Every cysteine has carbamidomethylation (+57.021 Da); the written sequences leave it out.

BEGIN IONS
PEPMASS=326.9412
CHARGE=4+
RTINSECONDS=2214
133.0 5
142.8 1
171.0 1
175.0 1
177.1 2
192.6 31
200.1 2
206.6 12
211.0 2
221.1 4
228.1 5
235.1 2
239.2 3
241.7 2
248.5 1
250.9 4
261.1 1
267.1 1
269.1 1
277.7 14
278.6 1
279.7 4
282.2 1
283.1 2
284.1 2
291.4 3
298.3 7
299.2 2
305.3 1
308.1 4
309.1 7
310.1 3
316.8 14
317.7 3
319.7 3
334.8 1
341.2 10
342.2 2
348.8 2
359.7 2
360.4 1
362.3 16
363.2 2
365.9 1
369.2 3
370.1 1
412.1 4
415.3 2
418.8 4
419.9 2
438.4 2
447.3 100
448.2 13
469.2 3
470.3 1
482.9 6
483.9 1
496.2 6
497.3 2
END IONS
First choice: ARIAGINIPDHK 99%
Chemical formula: C57H97N19O16; Intensity explained: 48%; Precursor neutral mass: 1303.736 Da; Residues the ladder does not order: A1-R2, N7-I8, P9-K12
Identified fragments:
- 206.6: b4²⁺
- 228.1: b2
- 341.2: b3
- 362.3: y6²⁺
- 418.8: y7²⁺
- 447.3: y8²⁺
- 469.2: b5
- 482.9: y9²⁺
- 496.2: y4
- 497.3: y4 M+1

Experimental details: Enzyme: trypsin. The peptide ions were fragmented by CID; the mass spectrometer was LTQ Orbitrap Elite. Fragment masses are of low resolution, good to about 0.5 m/z.